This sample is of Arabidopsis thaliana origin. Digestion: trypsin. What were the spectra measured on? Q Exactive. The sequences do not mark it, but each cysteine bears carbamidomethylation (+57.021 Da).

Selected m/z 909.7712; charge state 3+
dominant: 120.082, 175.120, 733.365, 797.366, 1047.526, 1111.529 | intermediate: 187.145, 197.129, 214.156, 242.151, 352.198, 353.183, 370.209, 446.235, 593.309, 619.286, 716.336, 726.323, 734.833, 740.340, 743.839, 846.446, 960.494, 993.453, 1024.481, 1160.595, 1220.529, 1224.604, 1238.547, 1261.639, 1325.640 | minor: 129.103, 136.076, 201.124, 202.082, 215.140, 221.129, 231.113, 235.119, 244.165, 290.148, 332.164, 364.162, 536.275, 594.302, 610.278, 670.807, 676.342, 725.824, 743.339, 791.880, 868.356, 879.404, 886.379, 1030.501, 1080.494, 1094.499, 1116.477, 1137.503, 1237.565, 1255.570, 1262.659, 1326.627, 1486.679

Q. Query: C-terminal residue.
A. Arginine (R)

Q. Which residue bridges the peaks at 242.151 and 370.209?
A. The residue matching the gap of 128.058 is glutamine (Q), residue mass 128.059.

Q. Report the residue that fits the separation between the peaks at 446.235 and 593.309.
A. Observed 147.074, residue mass 147.068, matched to phenylalanine (F).

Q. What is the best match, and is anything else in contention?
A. QLQPHEYNSGTFTLSNLGM(ox)FGVDR - almost certain, 99%

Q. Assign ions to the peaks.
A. 797.366 (y7), 733.365 (b6), 120.082 (imm F), 1111.529 (y10), 1047.526 (y10-CH4SO), 175.120 (y1), 593.309 (y5), 1024.481 (y9), 1224.604 (y11), 960.494 (y9-CH4SO), 846.446 (y8-CH4SO), 446.235 (y4), 1238.547 (b11-NH3), 214.156 (a2), 993.453 (b8-NH3), 352.198 (b3-H2O), 242.151 (b2), 716.336 (b6-NH3), 197.129 (TL-H2O internal), 1325.640 (y12), 619.286 (b11-H2O^2), 740.340 (y6), 370.209 (b3), 187.145 (TL-CO internal), 743.839 (b13-NH3^2), 353.183 (b3-NH3), 215.140 (TL internal), 1094.499 (y10-NH3), 743.339 (b13-H2O^2), 1255.570 (b11), 290.148 (y2), 1137.503 (b10-NH3), 136.076 (imm Y), 879.404 (b7-NH3), 1237.565 (b11-H2O), 202.082 (NS internal), 676.342 (y6-CH4SO), 235.119 (PH internal), 364.162 (PHE internal), 1486.679 (b13-NH3), 201.124 (LS internal), 1080.494 (b9-NH3)

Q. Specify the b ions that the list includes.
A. b2, b3, b6 and b11.